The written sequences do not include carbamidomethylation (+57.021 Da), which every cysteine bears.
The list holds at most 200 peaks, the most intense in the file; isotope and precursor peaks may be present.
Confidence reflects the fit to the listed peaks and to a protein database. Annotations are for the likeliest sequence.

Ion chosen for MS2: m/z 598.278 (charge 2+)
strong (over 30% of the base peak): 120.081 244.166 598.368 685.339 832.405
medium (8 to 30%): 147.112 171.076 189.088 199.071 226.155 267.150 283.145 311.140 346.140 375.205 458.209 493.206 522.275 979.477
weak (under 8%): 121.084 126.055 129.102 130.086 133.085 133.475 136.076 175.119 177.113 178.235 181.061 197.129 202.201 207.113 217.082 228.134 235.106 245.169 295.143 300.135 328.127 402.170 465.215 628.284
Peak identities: 120.081 Imm-F; 121.084 Imm-F iso1; 129.102 y1-H2O; 130.086 y1-NH3; 136.076 Imm-Y; 147.112 y1; 189.088 a2; 199.071 b2-H2O; 207.113 internal SF-CO; 217.082 b2; 226.155 y2-H2O; 235.106 internal SF; 244.166 y2; 245.169 y2 iso1; 267.150 internal FF-CO; 283.145 internal FY-CO; 295.143 internal FF; 311.140 internal FY; 346.140 b3-H2O; 375.205 y3; 458.209 internal FFY; 493.206 b4-H2O; 522.275 y4; 685.339 y5; 832.405 y6; 979.477 y7
Top hit: ESFFYFMPK
Chance of being right: 99%
Molecular formula: C60H78N10O14S
Theoretical neutral mass: 1194.5420 Da
Share of listed intensity explained: 82%
Backbone bonds with an ion: 7 of 8
Protein match: Integrin alpha-PS2 isoform X1 (LOC113508828, A0A7E5X4Y9)
Position in protein: 234-242
Precursor neutral mass: 1194.541 Da
Residues the ladder does not order: E1-S2

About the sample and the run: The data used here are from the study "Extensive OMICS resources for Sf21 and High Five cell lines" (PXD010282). Species listed for the study: Spodoptera frugiperda and Trichoplusia ni. The sample was digested using trypsin. Fragment peaks have been charge-reduced to 1+ wherever their charge could be determined.